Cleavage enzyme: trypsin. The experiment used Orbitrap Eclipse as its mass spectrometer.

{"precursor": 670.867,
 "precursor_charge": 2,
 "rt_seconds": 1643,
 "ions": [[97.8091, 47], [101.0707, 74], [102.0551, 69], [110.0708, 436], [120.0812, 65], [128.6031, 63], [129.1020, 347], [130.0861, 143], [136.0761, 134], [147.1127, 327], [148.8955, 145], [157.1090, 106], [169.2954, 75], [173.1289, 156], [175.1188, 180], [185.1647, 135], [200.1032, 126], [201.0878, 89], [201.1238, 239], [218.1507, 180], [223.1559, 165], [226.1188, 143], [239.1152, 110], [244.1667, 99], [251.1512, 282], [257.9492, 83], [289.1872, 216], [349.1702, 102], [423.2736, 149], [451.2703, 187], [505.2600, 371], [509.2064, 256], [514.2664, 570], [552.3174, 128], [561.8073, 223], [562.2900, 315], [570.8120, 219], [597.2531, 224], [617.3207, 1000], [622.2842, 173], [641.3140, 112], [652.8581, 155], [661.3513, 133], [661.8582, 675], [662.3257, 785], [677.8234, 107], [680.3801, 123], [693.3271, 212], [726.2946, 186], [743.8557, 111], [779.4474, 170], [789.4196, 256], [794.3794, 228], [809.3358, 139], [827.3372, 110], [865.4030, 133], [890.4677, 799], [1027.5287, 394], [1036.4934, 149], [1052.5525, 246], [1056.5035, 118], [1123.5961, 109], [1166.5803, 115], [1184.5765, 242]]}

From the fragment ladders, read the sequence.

The precursor at m/z 670.867 with charge 2+ has a neutral mass of 1339.719 Da.

y ions read from the C-terminal end; the starting point is water plus a proton (19.018):
y1 147.1127: +128.0949 = K
y2 218.1507: +71.0380 = A
y3 289.1872: +71.0365 = A
y ion 562.2900: +273.1028 = possibly C(+57.02) + L/I, or S + W (order not shown)
y ion 661.3513: +99.0613 = V
y ion 789.4196: +128.0683 = Q
y ion 890.4677: +101.0481 = T
y ion 1027.5287: +137.0610 = H
Step from the last y ion to MH+: 313.20 = an unassigned stretch

Stepping through the b ions from the N-terminus, beginning from a proton (1.007):
b2 201.1238: +200.1165 = possibly L/I + S, or T + V (order not shown)
b4 451.2703: +250.1465 = possibly H + L/I (order not shown)
b5 552.3174: +101.0471 = T
b6 680.3801: +128.0627 = Q
b7 779.4474: +99.0673 = V
b ion 1052.5525: +273.1051 = possibly C(+57.02) + L/I, or S + W (order not shown)
b ion 1123.5961: +71.0436 = A
Final b -> MH+ less water: 199.12 = possibly A + K (order not shown)

From b 201.1238, y 1027.5287 and the neutral mass: 113.08 = L/I

Together the steps give (200.1165 Da)LHTQV(273.1051 Da)AAK, with each open stretch written as its mass. Each L may be isoleucine.

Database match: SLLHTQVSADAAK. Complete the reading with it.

- SL: calculated 200.116, observed 200.1165
- SAD: calculated 273.096, observed 273.1051
Its calculated mass is 1339.710 Da, and the precursor gives 1339.719.

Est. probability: 90%
Fragment annotation: y1 = 147.1127, y2 = 218.1507, y3 = 289.1872, y6 = 562.2900, y7 = 661.3513, y8 = 789.4196, y9 = 890.4677, y10 = 1027.5287, y10 2+ = 514.2664, y11 2+ = 570.8120, b2 = 201.1238, b4 = 451.2703, b5 = 552.3174, b6 = 680.3801, b7 = 779.4474, b10 = 1052.5525, b11 = 1123.5961, y1-H2O = 129.1020, y1-NH3 = 130.0861, y10-H2O 2+ = 505.2600, y11-H2O 2+ = 561.8073, a2 = 173.1289, a4 = 423.2736, precursor-H2O 2+ = 661.8582, int LH-CO = 223.1559, int HT = 239.1152, int LH = 251.1512, imm. Q = 101.0707, imm. H = 110.0708